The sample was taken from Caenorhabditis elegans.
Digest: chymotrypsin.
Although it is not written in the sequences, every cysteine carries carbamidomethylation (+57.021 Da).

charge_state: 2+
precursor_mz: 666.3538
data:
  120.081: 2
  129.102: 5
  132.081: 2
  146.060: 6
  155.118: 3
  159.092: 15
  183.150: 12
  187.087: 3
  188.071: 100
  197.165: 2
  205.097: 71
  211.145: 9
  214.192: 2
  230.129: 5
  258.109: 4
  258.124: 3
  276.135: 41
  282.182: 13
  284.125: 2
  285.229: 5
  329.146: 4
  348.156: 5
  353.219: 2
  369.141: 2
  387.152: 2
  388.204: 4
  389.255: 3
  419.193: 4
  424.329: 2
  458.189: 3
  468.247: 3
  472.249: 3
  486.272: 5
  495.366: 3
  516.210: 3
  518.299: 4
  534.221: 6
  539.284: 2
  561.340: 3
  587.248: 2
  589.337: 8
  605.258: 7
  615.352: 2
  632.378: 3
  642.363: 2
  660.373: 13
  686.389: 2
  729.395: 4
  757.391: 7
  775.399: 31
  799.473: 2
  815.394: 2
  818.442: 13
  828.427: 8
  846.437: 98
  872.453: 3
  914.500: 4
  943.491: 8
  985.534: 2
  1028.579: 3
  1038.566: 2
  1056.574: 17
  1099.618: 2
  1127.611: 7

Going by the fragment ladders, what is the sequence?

Neutral precursor mass: 1330.693 Da, from m/z 666.3538 at charge 2+.

The y series is read from the C-terminus and starts from water plus a proton (19.018):
y1 205.097: +186.079 = W
y2 276.135: +71.038 = A
y4 486.272: +210.137 = a gap (could be L/I + P, in either order)
From: last y ion; to: whole peptide (MH+); difference: 845.43 = a gap of unknown composition

b series from the N-terminal end, starting value H+ (1.007):
b(n) 389.255: +388.248 = a gap of unknown composition
b(n) 518.299: +129.044 = E
b(n) 589.337: +71.038 = A
b(n) 660.373: +71.036 = A
b(n) 775.399: +115.026 = D
b(n) 846.437: +71.038 = A
b(n) 943.491: +97.054 = P
b(n) 1056.574: +113.083 = L/I
b(n) 1127.611: +71.037 = A
Whole peptide (MH+, less water) minus the last b ion: 186.08 = W

Result: <gap 388.248>EAADAPLAW, incomplete where a mass is shown. L is written for L/I.

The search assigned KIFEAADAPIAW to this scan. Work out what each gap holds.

388.248 Da is KIF, whose residues add up to 388.247.
The peptide's calculated mass is 1330.692 Da.

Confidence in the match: 0.99
Identified fragments:
846.437: b(8)
205.097: y(1)
276.135: y(2)
775.399: b(7)
1056.574: b(10)
159.092: imm W
660.373: b(6)
282.182: internal-API
818.442: a(8)
183.150: internal-PI-CO
211.145: internal-PI
828.427: b(8)-H2O
943.491: b(9)
589.337: b(5)
1127.611: b(11)
757.391: b(7)-H2O
486.272: y(4)
348.156: internal-FEA
258.109: internal-AAD
329.146: internal-AADA
518.299: b(4)
388.204: b(7)++
419.193: internal-FEAA
561.340: a(5)
1028.579: a(10)
632.378: a(6)
389.255: b(3)
472.249: b(9)++
258.124: y(2)-H2O
187.087: y(1)-H2O
284.125: internal-DAP
1038.566: b(10)-H2O
120.081: imm F
353.219: internal-APIA
642.363: b(6)-H2O
1099.618: a(11)
214.192: a(2)
387.152: internal-EAAD